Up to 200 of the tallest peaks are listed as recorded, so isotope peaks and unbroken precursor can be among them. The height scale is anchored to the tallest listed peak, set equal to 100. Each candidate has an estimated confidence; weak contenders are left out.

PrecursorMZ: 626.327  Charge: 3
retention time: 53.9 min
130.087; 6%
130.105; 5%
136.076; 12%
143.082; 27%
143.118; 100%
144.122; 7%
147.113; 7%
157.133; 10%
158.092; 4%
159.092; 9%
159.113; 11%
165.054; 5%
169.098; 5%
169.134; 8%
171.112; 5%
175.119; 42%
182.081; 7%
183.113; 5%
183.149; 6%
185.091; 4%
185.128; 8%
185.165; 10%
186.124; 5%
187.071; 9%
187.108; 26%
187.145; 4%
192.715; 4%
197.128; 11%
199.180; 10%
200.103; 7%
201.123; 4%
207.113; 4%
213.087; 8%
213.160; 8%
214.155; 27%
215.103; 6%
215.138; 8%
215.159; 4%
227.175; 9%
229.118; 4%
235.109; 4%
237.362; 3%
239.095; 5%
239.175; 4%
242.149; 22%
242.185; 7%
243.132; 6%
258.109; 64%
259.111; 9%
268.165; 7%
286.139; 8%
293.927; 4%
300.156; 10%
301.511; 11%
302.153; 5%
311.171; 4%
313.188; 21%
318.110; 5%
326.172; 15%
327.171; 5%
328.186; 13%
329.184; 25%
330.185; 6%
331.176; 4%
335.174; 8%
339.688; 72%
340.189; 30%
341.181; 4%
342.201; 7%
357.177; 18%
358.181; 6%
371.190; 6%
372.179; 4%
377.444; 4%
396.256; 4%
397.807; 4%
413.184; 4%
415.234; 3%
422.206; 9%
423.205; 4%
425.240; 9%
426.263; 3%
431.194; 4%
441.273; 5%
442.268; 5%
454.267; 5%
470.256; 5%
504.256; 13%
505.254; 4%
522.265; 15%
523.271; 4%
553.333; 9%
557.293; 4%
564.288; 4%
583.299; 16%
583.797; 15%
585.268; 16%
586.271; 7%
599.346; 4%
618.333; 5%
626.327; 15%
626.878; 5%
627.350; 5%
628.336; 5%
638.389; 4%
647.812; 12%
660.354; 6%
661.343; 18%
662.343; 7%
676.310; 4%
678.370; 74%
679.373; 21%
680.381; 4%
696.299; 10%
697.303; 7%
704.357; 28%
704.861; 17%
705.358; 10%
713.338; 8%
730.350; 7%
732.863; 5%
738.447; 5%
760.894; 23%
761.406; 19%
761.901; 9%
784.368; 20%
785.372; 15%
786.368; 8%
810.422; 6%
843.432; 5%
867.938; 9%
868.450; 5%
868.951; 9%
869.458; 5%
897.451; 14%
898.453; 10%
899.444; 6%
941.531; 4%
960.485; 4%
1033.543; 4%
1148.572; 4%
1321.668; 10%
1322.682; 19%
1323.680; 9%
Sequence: AADVILEGMLADPSYRR - confident
PTMs: none; Chemical formula: C81H133N23O26S; Theoretical neutral mass: 1875.9513 Da; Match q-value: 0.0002; Neutral mass: 1875.959 Da; Residues whose order the peaks leave open: G8-D12, P13-R16
Ions assigned: {"136.076": "imm Y", "143.082": "b2+", "158.092": "y1-NH3+", "175.119": "y1+", "258.109": "b3+", "259.111": "b3+ isotope", "286.139": "ADV internal", "300.156": "LEG internal", "302.153": "GML internal", "318.110": "EGM internal", "328.186": "DVI internal", "329.184": "a4+", "330.185": "a4+ isotope", "331.176": "y5-NH3++", "339.688": "y5++", "340.189": "y5++ isotope", "357.177": "b4+", "358.181": "b4+ isotope", "431.194": "LEGM internal", "441.273": "DVIL internal", "442.268": "a5+", "470.256": "b5+", "504.256": "PSYR internal", "564.288": "y4-NH3+", "583.299": "y10++", "583.797": "y10++ isotope", "626.327": "p+++", "647.812": "y11++", "660.354": "y5-H2O+", "661.343": "y5-NH3+", "662.343": "y5-NH3+ isotope", "678.370": "y5+", "679.373": "y5+ isotope", "680.381": "y5+ 2nd isotope", "704.357": "y12++", "704.861": "y12++ isotope", "705.358": "y12++ 2nd isotope", "760.894": "y13++", "867.938": "y15++", "960.485": "y8-NH3+"}

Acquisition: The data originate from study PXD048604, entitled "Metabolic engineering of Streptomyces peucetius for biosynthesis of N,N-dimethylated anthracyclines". Organism(s): Streptomyces peucetius subsp. caesius. Proteins were subjected to digestion with trypsin. Instrument: Q Exactive HF (fragmentation by HCD).